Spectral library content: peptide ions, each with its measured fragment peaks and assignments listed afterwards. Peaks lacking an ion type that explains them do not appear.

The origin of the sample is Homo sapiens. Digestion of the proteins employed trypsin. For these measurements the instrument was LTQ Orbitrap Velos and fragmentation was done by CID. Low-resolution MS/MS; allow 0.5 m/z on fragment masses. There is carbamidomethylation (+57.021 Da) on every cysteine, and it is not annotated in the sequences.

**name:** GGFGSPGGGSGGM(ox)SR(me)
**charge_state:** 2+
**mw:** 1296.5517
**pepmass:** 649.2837
m/z	Relative intensity	annotation
378.31	883	a5+
388.29	2460	b5-H2O+
406.29	2133	b5+
407.25	295	b5+ M+1
446.92	8433	y10++
485.28	435	b6-H2O+
490.44	1438	y11++
509.88	1015	y12-H2O++
518.87	1450	y12++
537.27	720	y5+
542.36	343	b7-H2O+
560.28	327	b7+
592.49	1343	y13++
617.45	2157	b8+
618.53	566	b8+ M+1
624.52	690	y6+
625.42	327	y6+ M+1
640.46	3604	p-H2O++
681.39	792	y7+
738.47	841	y8+
743.45	416	b10-H2O+
795.40	1029	y9+
796.47	299	y9+ M+1
874.49	277	y10-H2O+
892.52	10000	y10+
893.52	3225	y10+ M+1
END
Est. probability: 99%

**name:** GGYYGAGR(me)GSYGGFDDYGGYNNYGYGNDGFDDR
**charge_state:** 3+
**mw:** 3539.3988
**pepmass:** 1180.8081
m/z	Relative intensity	annotation
609.37	2512	y5+
724.44	1733	y6+
725.48	873	y6+ M+1
796.50	1222	b8+
838.52	1221	y7+
879.39	1224	b17++
895.45	6079	y8+
896.49	1528	y8+ M+1
1018.31	2888	b20++
1058.60	2036	y9+
1059.47	1107	y9+ M+1
1075.39	1295	b21++
1103.64	2037	b11+
1115.42	10000	y10+
1116.53	4829	y10+ M+1
1160.62	1410	b12+
1162.85	1028	y20++
1213.73	2472	b23++
1219.51	1035	y22++
1278.44	3086	y11+
1279.43	1641	y11+ M+1
1323.88	2445	b25++
1364.77	1593	b14+
1365.70	912	b14+ M+1
1375.55	823	y12-NH3+
1392.62	927	y12+
1467.07	2737	b28++
1486.93	2147	y27++
1506.68	1583	y13+
1550.89	2396	y29++
1559.82	1194	b30-H2O++
1594.72	1666	b16+
1595.92	1359	b16+ M+1
1617.33	878	b31-H2O++
1626.54	3313	b31++
1683.95	847	b32++
1757.75	1209	b17+
END
Est. probability: 99%

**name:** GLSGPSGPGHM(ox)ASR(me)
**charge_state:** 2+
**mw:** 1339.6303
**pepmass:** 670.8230
m/z	Relative intensity	annotation
494.34	1222	y4+
499.35	901	b6+
513.90	4733	y10++
538.33	1154	b7-H2O+
542.40	6612	y11++
556.44	1637	b7+
557.28	668	b7+ M+1
585.89	10000	y12++
785.52	2760	y7+
786.63	1562	y7+ M+1
842.61	2856	y8+
847.53	698	b10+
1026.54	1136	y10+
END
Est. probability: 99%